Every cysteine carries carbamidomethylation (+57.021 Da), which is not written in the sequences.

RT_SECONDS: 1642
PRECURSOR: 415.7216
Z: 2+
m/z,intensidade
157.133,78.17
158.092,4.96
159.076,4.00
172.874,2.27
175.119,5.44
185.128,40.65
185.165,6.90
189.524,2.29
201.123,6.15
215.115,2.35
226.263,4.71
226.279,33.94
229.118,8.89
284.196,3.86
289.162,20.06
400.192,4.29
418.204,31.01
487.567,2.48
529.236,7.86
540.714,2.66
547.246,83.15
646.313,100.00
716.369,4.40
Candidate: ALVEEGGR
Confidence in the match: 99%
Not ruled out: nothing close
Formula: C34H59N11O13
Calculated monoisotopic mass: 829.4294 Da
Share of listed intensity explained: 86%
Bonds covered: 5 of 7
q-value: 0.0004
From protein: Uncharacterized protein (CHLRE_02g093350v5, A0A2K3E1E9)
Stretches of unproven order: A1-L2
Fragment ions: y1 175.119, y3 289.162, y4 418.204, y5 547.246, y6 646.313, b2 185.128, b3 284.196, y1-NH3 158.092, y2-NH3 215.115, y4-H2O 400.192, y5-H2O 529.236, a2 157.133, internal VE-CO 201.123, internal VE 229.118

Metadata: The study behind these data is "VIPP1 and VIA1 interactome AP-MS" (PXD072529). The study's record names Synechocystis sp. PCC 6803 and Chlamydomonas reinhardtii. Recorded for this sample: extract: co-immunoprecipitation eluate, in-gel trypsin digest. The proteins were cleaved with trypsin. The peptide ions were fragmented by HCD.